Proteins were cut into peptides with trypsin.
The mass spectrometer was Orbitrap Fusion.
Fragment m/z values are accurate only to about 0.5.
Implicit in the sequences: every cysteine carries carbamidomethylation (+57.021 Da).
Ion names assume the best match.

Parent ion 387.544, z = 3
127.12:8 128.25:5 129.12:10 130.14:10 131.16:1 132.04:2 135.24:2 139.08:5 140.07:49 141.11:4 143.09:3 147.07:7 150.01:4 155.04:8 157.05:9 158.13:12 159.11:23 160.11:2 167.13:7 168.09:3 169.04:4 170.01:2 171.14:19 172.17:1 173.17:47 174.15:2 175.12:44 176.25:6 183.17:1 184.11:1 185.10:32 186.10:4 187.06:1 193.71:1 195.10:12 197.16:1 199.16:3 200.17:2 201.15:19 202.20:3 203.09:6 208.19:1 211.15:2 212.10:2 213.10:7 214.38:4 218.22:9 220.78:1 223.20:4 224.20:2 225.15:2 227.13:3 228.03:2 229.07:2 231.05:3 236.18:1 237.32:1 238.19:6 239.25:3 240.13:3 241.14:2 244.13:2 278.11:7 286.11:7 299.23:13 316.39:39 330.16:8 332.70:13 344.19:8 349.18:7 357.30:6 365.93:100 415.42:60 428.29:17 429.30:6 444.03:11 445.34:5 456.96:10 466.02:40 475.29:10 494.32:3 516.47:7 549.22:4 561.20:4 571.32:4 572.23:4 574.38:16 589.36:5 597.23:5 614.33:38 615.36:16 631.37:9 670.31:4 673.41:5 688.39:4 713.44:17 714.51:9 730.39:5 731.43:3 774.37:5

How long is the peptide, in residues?
9 residues long.

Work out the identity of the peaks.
[(157.05, "y1-H2O+"), (158.13, "y1-NH3+"), (159.11, "imm(W)"), (175.12, "y1+"), (203.09, "a2+"), (231.05, "b2+"), (316.39, "y4++"), (365.93, "y5++"), (415.42, "y6++"), (428.29, "y3-NH3+"), (429.30, "y3-NH3+ 13C"), (445.34, "y3+"), (456.96, "y7-H2O++"), (466.02, "y7++"), (631.37, "y4+"), (730.39, "y5+"), (731.43, "y5+ 13C")]

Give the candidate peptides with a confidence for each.
ETTVVWNRR
Probability correct: 0.99

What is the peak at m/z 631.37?
The peak at m/z 631.37 is assigned to y4+, which represents the last 4 residues (WNRR), charge 1+.